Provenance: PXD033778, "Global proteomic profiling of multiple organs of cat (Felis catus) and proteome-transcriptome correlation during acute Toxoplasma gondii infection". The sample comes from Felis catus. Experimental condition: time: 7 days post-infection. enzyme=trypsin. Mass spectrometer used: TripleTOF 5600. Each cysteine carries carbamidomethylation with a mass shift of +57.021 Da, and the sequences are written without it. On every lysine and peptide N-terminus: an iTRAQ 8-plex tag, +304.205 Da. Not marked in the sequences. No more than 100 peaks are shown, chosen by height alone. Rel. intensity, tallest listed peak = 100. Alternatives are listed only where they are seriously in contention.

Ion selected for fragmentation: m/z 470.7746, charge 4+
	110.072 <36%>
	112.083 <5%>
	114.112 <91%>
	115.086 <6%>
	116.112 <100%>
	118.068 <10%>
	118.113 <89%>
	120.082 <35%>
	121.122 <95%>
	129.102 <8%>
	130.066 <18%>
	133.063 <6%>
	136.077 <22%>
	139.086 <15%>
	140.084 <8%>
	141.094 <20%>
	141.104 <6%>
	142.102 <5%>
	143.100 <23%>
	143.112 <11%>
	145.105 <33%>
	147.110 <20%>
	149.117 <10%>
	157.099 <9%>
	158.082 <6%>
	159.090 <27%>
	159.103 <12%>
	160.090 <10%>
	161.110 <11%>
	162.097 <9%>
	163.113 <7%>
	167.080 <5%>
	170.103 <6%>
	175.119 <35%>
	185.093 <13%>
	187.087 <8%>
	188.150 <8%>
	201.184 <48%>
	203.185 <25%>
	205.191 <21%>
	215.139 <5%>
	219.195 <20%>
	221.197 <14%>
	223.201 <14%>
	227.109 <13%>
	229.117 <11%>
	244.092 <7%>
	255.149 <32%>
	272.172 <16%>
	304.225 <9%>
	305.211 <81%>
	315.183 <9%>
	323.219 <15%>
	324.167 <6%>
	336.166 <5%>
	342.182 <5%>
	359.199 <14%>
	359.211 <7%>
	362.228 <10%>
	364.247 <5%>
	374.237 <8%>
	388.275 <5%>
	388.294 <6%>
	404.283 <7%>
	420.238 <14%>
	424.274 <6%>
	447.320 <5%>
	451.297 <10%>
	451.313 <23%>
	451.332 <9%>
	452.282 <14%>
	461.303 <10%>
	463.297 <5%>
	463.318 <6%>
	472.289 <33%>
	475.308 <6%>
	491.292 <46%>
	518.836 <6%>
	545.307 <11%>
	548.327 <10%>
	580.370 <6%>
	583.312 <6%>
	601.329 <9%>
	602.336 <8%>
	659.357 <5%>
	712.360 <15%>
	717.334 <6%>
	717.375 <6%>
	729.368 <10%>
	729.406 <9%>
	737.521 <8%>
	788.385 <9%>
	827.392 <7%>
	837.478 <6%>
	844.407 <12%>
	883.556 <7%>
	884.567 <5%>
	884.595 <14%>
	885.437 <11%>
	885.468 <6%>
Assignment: WLKDQELSPR (confidence 99%)
Mods: only the fixed ones
Share of listed intensity explained: 42%
Bond coverage: 6 of 9
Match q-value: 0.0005
Protein: NADH dehydrogenase [ubiquinone] 1 beta subcomplex subunit 6 (NDUFB6, A0ABI7X9C8)
Protein positions: 22-31
Taxon: Felis catus
Neutral mass: 1879.069 Da
Residues whose order the peaks leave open: L2-K3, D4-Q5, E6-L7
Peak assignments:
mz,ion
114.112,reporter ion
116.112,reporter ion
118.113,reporter ion
121.122,reporter ion
159.090,immonium W
175.119,y1
255.149,y2-NH3
272.172,y2
305.211,tag ion
342.182,y3-NH3
359.199,y3
463.297,a1
491.292,b1
518.836,b3++
583.312,y5-H2O
601.329,y5
712.360,y6-NH3
827.392,y7-NH3
844.407,y7